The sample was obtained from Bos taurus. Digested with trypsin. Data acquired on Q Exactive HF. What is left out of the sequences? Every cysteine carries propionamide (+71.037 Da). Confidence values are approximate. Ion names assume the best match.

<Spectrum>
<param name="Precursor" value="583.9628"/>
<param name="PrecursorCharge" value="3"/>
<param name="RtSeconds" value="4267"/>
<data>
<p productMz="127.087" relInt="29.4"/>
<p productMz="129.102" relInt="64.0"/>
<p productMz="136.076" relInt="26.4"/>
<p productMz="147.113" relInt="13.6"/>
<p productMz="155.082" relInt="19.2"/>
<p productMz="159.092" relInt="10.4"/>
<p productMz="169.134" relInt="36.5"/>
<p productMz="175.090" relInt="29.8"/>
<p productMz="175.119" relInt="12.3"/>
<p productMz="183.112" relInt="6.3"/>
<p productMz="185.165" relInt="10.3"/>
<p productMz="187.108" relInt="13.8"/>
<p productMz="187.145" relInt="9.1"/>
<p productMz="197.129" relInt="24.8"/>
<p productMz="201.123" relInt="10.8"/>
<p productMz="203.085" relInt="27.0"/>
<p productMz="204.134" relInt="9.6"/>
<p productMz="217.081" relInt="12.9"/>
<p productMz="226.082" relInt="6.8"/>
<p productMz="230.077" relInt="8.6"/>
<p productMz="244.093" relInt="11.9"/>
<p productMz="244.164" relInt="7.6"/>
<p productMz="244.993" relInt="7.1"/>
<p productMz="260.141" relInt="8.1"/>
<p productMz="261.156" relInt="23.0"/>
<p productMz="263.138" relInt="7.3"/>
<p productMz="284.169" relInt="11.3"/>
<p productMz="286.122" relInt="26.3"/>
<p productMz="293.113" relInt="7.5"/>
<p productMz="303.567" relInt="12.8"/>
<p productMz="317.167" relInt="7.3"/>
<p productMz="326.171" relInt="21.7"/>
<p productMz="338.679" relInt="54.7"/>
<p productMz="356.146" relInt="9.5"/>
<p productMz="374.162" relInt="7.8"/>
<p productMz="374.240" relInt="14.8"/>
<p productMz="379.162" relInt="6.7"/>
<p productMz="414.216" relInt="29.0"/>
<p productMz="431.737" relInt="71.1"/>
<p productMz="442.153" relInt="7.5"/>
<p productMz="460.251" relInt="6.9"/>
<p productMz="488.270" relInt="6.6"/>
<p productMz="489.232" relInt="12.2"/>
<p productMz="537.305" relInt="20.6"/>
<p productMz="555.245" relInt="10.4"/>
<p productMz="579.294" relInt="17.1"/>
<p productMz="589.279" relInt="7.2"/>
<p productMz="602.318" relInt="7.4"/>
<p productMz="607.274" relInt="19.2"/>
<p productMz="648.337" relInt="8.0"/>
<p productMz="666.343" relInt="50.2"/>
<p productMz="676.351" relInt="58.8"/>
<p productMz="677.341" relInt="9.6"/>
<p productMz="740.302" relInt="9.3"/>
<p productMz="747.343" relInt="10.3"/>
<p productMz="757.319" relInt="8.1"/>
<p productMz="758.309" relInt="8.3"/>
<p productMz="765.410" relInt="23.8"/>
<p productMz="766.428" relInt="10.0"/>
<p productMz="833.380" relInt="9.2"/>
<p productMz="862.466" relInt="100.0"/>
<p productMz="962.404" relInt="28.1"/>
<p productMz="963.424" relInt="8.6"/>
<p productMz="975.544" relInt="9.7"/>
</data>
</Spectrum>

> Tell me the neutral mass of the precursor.
1748.867 Da, i.e. (m/z − 1.00728) × 3.

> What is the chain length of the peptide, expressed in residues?
Residues: 16.

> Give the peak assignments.
147.113 -> y1, 204.134 -> y2, 261.156 -> y3, 374.240 -> y4, 537.305 -> y5, 666.343 -> y6, 765.410 -> y7, 862.466 -> y8, 431.737 -> y8^2+, 975.544 -> y9, 203.085 -> b2, 129.102 -> y1-18, 187.108 -> y2-17, 648.337 -> y6-18, 757.319 -> b7-18, 758.309 -> b7-17, 175.090 -> a2, 326.171 -> internal PVE, 489.232 -> internal PVEY, 602.318 -> internal PVEYL, 136.076 -> imm Y

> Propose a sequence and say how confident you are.
AMIDNETLPVEYLGGK (0.99)

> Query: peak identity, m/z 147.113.
Peak at m/z 147.113, assigned y1: the last residue (K), charge 1+.

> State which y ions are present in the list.
y1, y2, y3, y4, y5, y6, y7, y8 and y9.